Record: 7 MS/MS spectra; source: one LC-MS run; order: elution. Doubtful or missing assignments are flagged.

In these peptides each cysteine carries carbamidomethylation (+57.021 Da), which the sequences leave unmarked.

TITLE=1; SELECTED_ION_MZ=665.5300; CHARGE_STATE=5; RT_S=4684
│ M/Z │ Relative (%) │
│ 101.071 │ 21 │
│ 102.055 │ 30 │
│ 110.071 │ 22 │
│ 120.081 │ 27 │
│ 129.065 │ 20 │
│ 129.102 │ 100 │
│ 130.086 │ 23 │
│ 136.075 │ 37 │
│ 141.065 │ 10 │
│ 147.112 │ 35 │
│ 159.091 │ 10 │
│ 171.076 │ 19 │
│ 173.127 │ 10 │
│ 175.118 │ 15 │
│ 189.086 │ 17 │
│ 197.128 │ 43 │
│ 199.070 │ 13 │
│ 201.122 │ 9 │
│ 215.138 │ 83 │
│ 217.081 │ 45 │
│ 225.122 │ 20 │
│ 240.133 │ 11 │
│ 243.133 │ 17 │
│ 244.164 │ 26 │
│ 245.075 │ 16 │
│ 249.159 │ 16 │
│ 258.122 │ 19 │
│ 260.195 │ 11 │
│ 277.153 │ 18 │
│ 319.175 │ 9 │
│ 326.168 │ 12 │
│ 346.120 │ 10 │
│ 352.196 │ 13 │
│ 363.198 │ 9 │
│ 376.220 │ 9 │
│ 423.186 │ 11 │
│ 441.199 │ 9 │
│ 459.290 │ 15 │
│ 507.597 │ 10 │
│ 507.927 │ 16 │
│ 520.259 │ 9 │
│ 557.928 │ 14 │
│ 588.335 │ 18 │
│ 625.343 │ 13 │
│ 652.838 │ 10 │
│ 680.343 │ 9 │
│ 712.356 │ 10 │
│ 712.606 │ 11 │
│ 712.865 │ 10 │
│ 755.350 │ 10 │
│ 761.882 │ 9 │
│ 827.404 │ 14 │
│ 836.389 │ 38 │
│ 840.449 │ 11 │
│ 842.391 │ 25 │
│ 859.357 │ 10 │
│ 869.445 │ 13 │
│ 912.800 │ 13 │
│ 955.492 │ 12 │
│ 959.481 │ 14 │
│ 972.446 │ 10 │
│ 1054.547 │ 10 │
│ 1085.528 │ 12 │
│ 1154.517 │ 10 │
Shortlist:
* ELTDEEAERLQ[Deamidated]LEIDQKKDAENHEAQLK 65%
* ELTDEEAERLQLEIDQKKDAENHEAQLK selected as M+1 10%
* ELTDEEAERLQLEIDQ[Deamidated]KKDAENHEAQLK 10%
* another sequence or form 15%
Explained peaks for the leading candidate: 101.07 = imm Q, 102.06 = a1, 110.07 = imm H, 129.10 = y1-H2O, 130.09 = y1-NH3, 147.11 = y1, 215.14 = a2, 225.12 = b2-H2O, 243.13 = b2, 260.20 = y2, 326.17 = b3-H2O, 346.12 = internal TDE, 363.20 = y6^2, 441.20 = b4-H2O, 459.29 = y4, 520.26 = y9^2, 588.34 = y5, 827.40 = y14^2, 912.80 = y23^3, 1085.53 = b18^2

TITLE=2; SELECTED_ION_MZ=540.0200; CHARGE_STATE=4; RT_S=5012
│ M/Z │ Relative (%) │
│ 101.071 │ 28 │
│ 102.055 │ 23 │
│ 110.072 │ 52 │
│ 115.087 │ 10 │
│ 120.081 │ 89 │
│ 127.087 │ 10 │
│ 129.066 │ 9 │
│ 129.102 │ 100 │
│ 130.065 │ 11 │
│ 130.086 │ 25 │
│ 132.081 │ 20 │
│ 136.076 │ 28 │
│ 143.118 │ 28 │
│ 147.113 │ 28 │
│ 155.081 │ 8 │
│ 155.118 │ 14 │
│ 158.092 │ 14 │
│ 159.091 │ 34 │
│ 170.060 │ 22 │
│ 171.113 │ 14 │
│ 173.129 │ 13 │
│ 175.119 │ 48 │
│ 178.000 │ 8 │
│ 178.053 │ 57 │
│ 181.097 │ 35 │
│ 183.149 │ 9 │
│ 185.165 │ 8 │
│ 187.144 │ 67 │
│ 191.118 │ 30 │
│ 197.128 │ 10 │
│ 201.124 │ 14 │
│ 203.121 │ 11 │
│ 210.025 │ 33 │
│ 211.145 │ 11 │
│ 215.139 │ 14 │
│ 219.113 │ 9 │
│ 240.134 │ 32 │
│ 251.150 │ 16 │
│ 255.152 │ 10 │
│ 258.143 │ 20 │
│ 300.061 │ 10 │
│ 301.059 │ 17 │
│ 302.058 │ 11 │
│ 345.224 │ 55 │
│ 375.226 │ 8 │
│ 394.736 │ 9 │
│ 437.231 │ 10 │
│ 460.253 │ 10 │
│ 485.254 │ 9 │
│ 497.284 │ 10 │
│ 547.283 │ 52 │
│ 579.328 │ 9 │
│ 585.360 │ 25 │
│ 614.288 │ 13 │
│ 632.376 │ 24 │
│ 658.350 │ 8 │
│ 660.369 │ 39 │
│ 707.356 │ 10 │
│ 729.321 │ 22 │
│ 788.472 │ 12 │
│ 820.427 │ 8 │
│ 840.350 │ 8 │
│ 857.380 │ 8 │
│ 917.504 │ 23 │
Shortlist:
* WLHNEDQM[Oxidation]AVEKLSDGIR 90%
Elemental formula: C92H145N27O31S
Matched intensity: 29%
Explained peaks: 101.07 = imm Q, 102.06 = imm E, 110.07 = imm H, 158.09 = y1-NH3, 159.09 = imm W, 175.12 = y1, 345.22 = y3, 394.74 = y7^2, 437.23 = b3, 460.25 = y4, 547.28 = y5, 660.37 = y6, 788.47 = y7, 917.50 = y8

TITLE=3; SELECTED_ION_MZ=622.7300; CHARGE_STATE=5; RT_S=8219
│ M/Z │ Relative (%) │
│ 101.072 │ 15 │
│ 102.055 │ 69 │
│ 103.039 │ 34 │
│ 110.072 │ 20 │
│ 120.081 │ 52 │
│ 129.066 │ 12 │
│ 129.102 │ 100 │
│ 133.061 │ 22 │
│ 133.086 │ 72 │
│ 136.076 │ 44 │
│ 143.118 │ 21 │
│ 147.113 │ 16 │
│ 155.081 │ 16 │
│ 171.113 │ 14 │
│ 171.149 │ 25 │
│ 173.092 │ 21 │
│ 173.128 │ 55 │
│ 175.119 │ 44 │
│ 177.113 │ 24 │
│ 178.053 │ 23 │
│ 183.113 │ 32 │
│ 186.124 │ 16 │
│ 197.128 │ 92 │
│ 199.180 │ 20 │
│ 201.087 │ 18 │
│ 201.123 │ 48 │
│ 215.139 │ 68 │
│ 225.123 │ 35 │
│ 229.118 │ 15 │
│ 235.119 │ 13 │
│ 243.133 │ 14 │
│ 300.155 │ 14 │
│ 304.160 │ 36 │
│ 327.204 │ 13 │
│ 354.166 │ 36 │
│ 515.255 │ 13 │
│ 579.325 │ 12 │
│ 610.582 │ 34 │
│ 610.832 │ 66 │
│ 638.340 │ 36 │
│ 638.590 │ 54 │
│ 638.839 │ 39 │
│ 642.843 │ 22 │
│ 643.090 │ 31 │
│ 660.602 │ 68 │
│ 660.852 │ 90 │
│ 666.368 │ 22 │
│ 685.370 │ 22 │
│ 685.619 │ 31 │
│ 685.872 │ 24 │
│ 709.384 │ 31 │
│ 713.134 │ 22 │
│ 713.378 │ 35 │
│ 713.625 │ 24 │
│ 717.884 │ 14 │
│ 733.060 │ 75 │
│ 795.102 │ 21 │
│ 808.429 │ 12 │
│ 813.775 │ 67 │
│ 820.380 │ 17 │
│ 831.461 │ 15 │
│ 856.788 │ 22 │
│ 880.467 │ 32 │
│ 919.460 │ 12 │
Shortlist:
* ELEVAEGGKAELERLQAEAQQLRKEER 90%
Elemental formula: C130H221N41O47
Matched intensity: 28%
Explained peaks: 101.07 = imm Q, 102.06 = a1, 175.12 = y1, 215.14 = a2, 225.12 = b2-H2O, 243.13 = b2, 300.16 = internal EVA, 304.16 = y2, 354.17 = b3-H2O, 579.33 = y9^2, 666.37 = y16^3, 709.38 = y17^3, 733.06 = y18^3, 813.78 = y21^3, 856.79 = y22^3, 880.47 = y23^3

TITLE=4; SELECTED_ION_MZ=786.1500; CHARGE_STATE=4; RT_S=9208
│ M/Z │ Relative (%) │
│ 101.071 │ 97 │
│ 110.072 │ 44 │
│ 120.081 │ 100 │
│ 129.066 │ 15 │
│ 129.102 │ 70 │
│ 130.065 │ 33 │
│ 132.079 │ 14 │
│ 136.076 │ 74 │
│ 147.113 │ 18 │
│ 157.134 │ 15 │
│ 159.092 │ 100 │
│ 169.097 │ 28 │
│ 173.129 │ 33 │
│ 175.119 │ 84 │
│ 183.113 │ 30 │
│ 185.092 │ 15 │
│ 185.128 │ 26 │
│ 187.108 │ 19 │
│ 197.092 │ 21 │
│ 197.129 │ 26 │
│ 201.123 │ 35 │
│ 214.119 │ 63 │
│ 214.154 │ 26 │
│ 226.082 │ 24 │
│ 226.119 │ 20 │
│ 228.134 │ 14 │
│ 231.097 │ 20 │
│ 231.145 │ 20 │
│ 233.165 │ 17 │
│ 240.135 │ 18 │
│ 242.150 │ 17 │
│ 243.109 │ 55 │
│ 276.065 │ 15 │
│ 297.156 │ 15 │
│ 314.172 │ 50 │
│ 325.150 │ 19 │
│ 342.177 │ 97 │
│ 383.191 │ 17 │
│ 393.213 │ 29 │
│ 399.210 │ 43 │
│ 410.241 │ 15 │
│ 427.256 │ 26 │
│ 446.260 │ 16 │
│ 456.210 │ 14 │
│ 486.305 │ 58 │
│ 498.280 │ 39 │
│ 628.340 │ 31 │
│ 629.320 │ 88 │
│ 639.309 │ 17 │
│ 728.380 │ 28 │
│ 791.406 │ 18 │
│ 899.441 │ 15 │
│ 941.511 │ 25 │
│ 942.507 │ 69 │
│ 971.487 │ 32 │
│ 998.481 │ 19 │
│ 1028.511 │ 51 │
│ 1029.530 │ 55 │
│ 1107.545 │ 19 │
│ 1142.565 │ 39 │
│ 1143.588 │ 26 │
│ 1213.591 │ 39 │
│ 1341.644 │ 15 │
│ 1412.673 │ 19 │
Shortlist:
* VNQIGSVTESLQACKLAQANGWGVMVSHR selected as M+1 90%
Elemental formula: C133H218N42O42S2
Matched intensity: 45%
Explained peaks: 101.07 = imm Q, 110.07 = imm H, 159.09 = imm W, 175.12 = y1, 197.09 = b2-NH3, 214.12 = b2, 243.11 = internal ANG, 325.15 = b3-NH3, 342.18 = b3, 393.21 = y7^2, 399.21 = y3, 498.28 = y4, 629.32 = y5, 728.38 = y6, 971.49 = y8, 998.48 = b10-NH3, 1028.51 = y9, 1142.57 = y10, 1213.59 = y11, 1341.64 = y12, 1412.67 = y13

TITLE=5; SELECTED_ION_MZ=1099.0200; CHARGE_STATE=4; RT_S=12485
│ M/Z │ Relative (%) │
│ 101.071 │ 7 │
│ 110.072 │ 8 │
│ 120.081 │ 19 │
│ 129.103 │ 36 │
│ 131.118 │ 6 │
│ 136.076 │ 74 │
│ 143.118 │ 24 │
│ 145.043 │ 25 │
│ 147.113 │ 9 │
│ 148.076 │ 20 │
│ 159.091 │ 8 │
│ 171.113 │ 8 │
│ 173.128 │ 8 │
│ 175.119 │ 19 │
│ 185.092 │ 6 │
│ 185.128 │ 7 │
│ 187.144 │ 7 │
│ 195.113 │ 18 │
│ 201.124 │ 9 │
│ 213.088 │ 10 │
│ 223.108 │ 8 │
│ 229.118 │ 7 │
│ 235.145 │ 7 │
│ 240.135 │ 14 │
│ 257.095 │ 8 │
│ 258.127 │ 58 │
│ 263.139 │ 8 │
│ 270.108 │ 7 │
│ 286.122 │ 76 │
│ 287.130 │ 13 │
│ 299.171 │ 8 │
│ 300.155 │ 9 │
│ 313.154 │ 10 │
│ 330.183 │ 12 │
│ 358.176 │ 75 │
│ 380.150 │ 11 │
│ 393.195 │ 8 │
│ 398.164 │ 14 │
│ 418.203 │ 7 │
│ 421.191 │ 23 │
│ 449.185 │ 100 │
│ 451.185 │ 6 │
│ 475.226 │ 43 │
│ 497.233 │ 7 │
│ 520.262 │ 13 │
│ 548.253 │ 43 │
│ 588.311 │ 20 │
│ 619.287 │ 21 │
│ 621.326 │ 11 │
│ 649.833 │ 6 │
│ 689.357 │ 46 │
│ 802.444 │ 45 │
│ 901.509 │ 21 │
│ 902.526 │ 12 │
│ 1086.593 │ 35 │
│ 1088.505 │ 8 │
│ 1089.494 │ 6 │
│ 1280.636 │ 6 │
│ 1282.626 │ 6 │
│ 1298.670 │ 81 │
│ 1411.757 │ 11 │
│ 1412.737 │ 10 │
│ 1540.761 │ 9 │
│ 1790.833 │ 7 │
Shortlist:
* [Carbamyl]-LCYVALDFEQEMATVASSSSLEKSYELPDGQVITIGNER 90%
Elemental formula: C189H298N48O68S2
Matched intensity: 39%
Explained peaks: 101.07 = imm Q, 120.08 = imm F, 129.10 = a1, 136.08 = imm Y, 175.12 = y1, 270.11 = internal PDG, 300.16 = internal ALD, 398.16 = internal PDGQ, 418.20 = y3, 475.23 = y4, 497.23 = internal PDGQV, 588.31 = y5, 649.83 = y12^2, 689.36 = y6, 802.44 = y7, 901.51 = y8, 1086.59 = y10, 1298.67 = y12, 1411.76 = y13

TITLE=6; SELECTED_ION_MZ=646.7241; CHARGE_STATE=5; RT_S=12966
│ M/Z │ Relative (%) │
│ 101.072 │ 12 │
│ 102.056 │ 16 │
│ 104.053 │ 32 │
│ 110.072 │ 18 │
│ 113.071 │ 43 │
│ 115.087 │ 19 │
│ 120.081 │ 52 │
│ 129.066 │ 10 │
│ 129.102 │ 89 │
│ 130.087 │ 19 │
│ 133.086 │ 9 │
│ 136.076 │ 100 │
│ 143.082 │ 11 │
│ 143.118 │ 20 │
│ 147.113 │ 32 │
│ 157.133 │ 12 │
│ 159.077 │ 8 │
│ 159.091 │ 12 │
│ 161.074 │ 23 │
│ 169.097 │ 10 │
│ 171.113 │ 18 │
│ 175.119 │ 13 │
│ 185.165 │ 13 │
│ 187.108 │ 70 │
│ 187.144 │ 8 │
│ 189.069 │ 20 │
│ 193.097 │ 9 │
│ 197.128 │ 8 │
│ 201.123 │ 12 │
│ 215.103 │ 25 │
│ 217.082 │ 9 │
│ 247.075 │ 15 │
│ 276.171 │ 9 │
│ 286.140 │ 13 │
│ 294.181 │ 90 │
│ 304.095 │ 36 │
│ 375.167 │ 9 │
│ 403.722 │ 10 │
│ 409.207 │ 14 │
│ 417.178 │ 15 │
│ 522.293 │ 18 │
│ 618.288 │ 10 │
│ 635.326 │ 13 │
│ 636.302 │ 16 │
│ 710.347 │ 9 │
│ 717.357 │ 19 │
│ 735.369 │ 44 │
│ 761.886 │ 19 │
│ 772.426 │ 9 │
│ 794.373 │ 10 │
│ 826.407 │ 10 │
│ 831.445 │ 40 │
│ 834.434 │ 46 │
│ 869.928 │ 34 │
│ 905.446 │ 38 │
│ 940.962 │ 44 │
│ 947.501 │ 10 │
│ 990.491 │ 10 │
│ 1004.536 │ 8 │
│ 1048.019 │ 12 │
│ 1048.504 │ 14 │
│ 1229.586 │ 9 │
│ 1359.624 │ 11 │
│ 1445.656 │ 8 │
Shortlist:
* AGYTDKVVIGMDVAASEFFRSGKYDLDFK 99%
Elemental formula: C147H221N35O45S
Matched intensity: 78%
Explained peaks: 101.07 = a2, 102.06 = imm E, 104.05 = imm M, 115.09 = internal AA-CO, 120.08 = imm F, 129.07 = b2, 129.10 = y1-H2O, 130.09 = y1-NH3, 136.08 = imm Y, 143.08 = internal AA, 143.12 = internal IG-CO, 147.11 = y1, 159.08 = internal AS, 161.07 = internal GM-CO, 171.11 = internal IG, 187.11 = internal DV-CO, 189.07 = internal GM, 215.10 = internal DV, 217.08 = internal TD, 247.08 = internal MD, 276.17 = y2-H2O, 286.14 = internal DVA, 294.18 = y2, 304.10 = internal GMD, 375.17 = b4-H2O, 409.21 = y3, 417.18 = internal IGMD, 522.29 = y4, 618.29 = b6-H2O, 636.30 = b6, 717.36 = b7-H2O, 735.37 = b7, 761.89 = y12^2, 826.41 = y13^2, 834.43 = b8, 869.93 = y14^2, 905.45 = y15^2, 940.96 = y16^2, 990.49 = y17^2, 1004.54 = b10, 1048.02 = y18^2

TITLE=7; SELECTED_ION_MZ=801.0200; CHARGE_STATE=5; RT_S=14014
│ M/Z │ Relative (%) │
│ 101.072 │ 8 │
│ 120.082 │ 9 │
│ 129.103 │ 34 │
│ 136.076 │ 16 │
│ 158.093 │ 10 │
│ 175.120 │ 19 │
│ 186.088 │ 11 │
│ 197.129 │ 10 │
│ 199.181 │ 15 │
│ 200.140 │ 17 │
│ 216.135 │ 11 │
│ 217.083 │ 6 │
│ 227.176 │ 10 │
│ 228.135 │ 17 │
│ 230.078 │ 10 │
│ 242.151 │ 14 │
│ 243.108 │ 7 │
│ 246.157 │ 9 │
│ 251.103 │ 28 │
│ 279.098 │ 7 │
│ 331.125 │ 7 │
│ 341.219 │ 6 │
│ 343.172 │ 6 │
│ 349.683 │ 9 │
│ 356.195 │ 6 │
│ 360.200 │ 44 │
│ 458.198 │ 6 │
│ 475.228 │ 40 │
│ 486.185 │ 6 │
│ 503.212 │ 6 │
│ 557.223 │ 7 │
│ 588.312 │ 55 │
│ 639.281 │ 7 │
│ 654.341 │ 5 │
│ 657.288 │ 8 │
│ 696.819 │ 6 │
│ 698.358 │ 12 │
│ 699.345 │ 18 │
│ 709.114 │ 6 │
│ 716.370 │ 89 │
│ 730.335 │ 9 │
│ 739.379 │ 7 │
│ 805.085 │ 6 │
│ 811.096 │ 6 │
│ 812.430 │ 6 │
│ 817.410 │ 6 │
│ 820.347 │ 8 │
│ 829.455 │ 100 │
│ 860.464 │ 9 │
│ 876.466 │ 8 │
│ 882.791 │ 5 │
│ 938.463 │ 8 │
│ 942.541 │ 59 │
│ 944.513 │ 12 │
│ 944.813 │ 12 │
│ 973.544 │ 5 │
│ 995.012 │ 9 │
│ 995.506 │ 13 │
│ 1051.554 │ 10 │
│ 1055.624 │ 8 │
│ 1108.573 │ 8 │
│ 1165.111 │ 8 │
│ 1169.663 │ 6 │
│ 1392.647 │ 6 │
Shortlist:
* DYSKYYKTIDDLKNQILNLTTDNANILLQIDNAR selected as M+1 90%
Elemental formula: C176H283N47O59
Matched intensity: 84%
Explained peaks: 101.07 = imm Q, 136.08 = imm Y, 158.09 = y1-NH3, 175.12 = y1, 186.09 = internal NA, 199.18 = internal IL-CO, 200.14 = internal LN-CO, 216.14 = internal SK, 217.08 = internal TD, 227.18 = internal IL, 228.14 = internal LN, 230.08 = internal DN, 242.15 = internal QI, 243.11 = internal NQ, 246.16 = y2, 251.10 = a2, 279.10 = b2, 331.13 = internal TDN, 341.22 = internal ILN, 343.17 = y3-NH3, 349.68 = y6-H2O^2, 356.20 = internal NQI, 360.20 = y3, 458.20 = y4-NH3, 475.23 = y4, 588.31 = y5, 639.28 = b5-H2O, 657.29 = b5, 696.82 = b11^2, 698.36 = y6-H2O, 699.35 = y6-NH3, 716.37 = y6, 739.38 = b18^3, 812.43 = y7-NH3, 817.41 = b13^2, 820.35 = b6, 829.46 = y7, 882.79 = b22^3, 938.46 = b15^2, 942.54 = y8, 995.01 = b16^2, 995.51 = b16^2 M+1, 1051.55 = b17^2, 1055.62 = y9, 1108.57 = b18^2, 1165.11 = b19^2, 1169.66 = y10, 1392.65 = b11

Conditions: The sample was sourced from Homo sapiens. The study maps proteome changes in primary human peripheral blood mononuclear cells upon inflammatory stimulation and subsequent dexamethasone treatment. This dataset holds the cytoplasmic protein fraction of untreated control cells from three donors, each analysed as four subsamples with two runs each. Sample details: material: peripheral blood mononuclear cells; treatment: untreated control; extract: cytoplasmic proteins; method: LC-MS/MS, Q Exactive. Protease: trypsin. Fragmented using HCD.